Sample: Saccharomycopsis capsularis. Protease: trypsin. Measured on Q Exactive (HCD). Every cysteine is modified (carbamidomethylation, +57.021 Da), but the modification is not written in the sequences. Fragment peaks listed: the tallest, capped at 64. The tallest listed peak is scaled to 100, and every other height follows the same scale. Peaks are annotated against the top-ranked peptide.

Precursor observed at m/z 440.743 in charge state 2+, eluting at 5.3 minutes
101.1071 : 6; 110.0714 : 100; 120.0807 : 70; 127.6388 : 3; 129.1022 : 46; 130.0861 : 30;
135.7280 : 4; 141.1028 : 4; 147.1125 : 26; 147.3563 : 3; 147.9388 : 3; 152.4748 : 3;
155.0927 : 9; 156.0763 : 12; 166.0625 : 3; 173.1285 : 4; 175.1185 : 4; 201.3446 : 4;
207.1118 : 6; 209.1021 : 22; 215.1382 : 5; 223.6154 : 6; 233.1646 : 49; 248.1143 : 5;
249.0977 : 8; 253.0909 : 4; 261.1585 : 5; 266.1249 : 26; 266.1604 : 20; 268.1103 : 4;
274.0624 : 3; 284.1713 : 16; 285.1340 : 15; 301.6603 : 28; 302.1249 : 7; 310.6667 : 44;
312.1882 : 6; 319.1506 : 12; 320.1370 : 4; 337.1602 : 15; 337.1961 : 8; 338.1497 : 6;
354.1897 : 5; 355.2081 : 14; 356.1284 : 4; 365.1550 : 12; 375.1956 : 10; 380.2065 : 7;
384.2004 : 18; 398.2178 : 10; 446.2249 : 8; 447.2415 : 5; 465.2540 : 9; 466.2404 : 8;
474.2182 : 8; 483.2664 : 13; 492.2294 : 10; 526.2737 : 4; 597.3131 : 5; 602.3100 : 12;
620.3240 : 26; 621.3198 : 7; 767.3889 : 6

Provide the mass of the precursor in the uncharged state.
In daltons, 879.471, from (m/z − 1.00728) × 2.

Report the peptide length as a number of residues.
7 residues in total.

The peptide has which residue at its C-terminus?
Residue: lysine (K).

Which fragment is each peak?
y1 at 147.1125; y2 at 284.1713; y3 at 355.2081; y4 at 483.2664; y5 at 620.3240; y5^2 at 310.6667; y6 at 767.3889; y6^2 at 384.2004; b2 at 261.1585; b3 at 398.2178; b4 at 526.2737; b5 at 597.3131; y1-H2O at 129.1022; y1-NH3 at 130.0861; y2-H2O at 266.1604; y3-H2O at 337.1961; y4-H2O at 465.2540; y4-NH3 at 466.2404; b3-H2O at 380.2065; a2 at 233.1646; int. AH at 209.1021; int. HQ at 266.1249; int. FH at 285.1340; int. HQA at 337.1602; int. HQAH at 474.2182; immonium K at 101.1071; immonium H at 110.0714; immonium F at 120.0807

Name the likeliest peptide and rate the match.
LFHQAHK 99%

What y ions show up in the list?
y1, y2, y3, y4, y5 and y6.